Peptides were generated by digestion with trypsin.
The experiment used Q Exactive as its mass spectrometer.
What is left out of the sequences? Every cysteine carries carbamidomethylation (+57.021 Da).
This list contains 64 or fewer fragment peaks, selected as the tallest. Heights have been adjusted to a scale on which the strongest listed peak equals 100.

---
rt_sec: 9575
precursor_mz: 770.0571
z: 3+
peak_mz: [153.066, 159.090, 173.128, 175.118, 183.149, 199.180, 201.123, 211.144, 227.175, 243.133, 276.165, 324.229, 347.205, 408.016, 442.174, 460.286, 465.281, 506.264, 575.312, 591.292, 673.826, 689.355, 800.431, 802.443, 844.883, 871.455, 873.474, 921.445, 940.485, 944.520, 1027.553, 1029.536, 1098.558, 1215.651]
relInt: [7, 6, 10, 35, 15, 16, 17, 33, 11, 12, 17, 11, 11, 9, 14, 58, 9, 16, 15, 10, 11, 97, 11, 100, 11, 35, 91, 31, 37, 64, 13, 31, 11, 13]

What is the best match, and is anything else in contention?
LPIFSGQGASASTM[Oxidation]AAINDLATR
Conf.: confident
Runners-up: none

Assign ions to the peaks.
175.118: y1, 276.165: y2, 347.205: y3, 460.286: y4, 575.312: y5, 689.355: y6, 802.443: y7, 873.474: y8, 944.520: y9, 211.144: b2, 324.229: b3, 800.431: b8, 871.455: b9, 1029.536: b11, 1027.553: y10-64, 940.485: b10-18, 1098.558: b12-18, 183.149: a2

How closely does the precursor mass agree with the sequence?
Using the theoretical m/z of 770.0582, one obtains an error of -1.5 ppm.

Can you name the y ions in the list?
y1, y2, y3, y4, y5, y6, y7, y8 and y9.